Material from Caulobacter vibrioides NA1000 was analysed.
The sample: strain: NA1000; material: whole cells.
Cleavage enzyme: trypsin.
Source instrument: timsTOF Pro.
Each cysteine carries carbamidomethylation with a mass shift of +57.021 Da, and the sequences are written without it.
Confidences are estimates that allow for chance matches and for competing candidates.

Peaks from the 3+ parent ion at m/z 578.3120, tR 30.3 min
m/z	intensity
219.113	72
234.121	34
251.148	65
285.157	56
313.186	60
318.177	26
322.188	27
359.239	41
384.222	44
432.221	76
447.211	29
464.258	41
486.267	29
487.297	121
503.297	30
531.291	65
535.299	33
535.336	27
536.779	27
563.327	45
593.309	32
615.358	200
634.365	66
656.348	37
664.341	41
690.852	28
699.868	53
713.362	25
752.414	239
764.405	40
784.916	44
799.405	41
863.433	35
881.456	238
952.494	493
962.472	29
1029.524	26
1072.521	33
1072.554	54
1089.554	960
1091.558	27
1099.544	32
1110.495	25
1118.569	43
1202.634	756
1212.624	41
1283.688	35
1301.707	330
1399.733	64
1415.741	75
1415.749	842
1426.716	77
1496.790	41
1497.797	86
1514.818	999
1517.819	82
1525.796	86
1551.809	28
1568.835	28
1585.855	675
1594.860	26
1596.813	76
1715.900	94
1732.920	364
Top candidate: FAVNVLHAEHQQLAR
Posterior probability: 99%
Chemical formula: C77H121N25O21
Cleavages seen: 12 of 14
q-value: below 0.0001
Protein: FMN reductase (CCNA_02358, A0A0H3CAG3)
Location: 81-95
Observed mass: 1731.914 Da
Stretches of unproven order: L13-R15
Annotation: 1514.818 is y13; 1089.554 is y9; 1415.749 is y12; 1202.634 is y10; 1585.855 is y14; 952.494 is y8; 1732.920 is parent; 1301.707 is y11; 752.414 is y6; 881.456 is y7; 615.358 is y5; 487.297 is y4; 1497.797 is y13-NH3; 432.221 is b4; 219.113 is b2; 531.291 is b5; 251.148 is int LH; 313.186 is int VNV; 285.157 is int AVN; 699.868 is y12-NH3++; 384.222 is int AVNV; 784.916 is y14-NH3++; 1118.569 is b10; 1496.790 is y13-H2O; 359.239 is y3; 464.258 is int NVLH; 764.405 is b7-NH3; 1283.688 is y11-H2O; 1072.521 is y9-NH3; 593.309 is y10-NH3++; 503.297 is a5; 1568.835 is y14-NH3; 322.188 is int LHA; 318.177 is b3